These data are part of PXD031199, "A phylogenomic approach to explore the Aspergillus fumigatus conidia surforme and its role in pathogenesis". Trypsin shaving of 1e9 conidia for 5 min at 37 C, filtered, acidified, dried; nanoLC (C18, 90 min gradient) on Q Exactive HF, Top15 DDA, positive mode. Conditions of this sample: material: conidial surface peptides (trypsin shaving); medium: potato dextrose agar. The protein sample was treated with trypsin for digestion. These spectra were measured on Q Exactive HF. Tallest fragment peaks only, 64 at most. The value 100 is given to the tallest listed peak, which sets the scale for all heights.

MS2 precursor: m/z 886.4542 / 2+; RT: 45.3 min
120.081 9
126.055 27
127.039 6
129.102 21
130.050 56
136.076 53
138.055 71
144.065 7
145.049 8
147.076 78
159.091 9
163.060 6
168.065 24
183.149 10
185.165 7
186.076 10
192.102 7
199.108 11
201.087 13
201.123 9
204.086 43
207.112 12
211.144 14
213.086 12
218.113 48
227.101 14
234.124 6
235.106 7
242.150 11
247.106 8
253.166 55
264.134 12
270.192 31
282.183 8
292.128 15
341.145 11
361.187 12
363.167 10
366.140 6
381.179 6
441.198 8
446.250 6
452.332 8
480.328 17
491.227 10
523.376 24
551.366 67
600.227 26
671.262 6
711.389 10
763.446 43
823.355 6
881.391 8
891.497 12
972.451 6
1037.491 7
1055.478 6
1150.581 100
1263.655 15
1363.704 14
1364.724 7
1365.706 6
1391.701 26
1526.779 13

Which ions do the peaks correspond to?
  147.076 y1+
  218.113 y2+
  381.179 y3+
  881.391 y8+
  270.192 b2+
  480.328 b4+
  551.366 b5+
  763.446 b7+
  891.497 b8+
  446.250 b8++
  1150.581 b11+
  1263.655 b12+
  1391.701 b13+
  130.050 y1-NH3+
  201.087 y2-NH3+
  363.167 y3-H2O+
  491.227 y4-H2O+
  253.166 b2-NH3+
  452.332 a4+
  183.149 PL-CO internal
  207.112 YA-CO internal
  211.144 PL internal
  213.086 PD internal
  235.106 YA internal
  242.150 IQ internal
  264.134 QY-CO internal
  282.183 PLA internal
  292.128 QY internal
  341.145 PDQ internal
  600.227 PDQSGD internal
  136.076 immonium Y

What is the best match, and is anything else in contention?
- LRPLAPDQSGDIQYAQ (confidence 99%)

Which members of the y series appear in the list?
y1, y2, y3 and y8.